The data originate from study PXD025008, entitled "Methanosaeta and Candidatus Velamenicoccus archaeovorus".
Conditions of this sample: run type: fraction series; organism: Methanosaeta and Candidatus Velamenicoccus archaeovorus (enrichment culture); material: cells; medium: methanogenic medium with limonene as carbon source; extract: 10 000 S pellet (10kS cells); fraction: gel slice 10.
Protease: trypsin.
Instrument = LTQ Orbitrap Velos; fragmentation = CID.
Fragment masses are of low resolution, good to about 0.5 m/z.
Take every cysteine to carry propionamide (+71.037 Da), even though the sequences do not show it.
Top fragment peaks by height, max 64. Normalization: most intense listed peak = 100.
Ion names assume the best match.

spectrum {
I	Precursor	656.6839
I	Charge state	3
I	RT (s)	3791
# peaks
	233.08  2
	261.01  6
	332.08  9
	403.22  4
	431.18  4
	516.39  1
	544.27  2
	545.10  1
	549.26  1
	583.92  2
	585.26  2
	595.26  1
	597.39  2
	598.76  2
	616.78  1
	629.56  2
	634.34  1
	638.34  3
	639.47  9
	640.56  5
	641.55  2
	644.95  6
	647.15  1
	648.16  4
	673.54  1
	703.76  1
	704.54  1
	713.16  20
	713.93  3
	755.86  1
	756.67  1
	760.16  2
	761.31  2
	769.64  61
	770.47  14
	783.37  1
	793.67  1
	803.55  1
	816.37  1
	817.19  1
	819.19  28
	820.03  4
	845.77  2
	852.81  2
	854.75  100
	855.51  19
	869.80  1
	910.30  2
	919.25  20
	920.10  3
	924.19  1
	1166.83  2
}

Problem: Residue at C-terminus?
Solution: Lysine [K].

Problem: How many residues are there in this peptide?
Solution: It contains 16 residues.

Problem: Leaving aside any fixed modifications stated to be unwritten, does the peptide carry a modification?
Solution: No, none.

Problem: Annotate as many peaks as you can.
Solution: 233.08 = a2+ | 261.01 = b2+ | 332.08 = b3+ | 403.22 = a4+ | 431.18 = b4+ | 544.27 = b5+ | 639.47 = y10-H2O++ | 644.95 = b11++ | 713.16 = y11++ | 769.64 = y12++ | 819.19 = y13++ | 854.75 = y14++ | 919.25 = y15++ | 1166.83 = y9+

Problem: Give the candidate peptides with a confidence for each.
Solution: MEAVIEEPYILIYEKK [secure]

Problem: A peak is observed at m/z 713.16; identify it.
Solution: m/z 713.16, ion y11++, the last 11 residues (EEPYILIYEKK), charge 2+.

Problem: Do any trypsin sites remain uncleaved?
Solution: 1: after K15.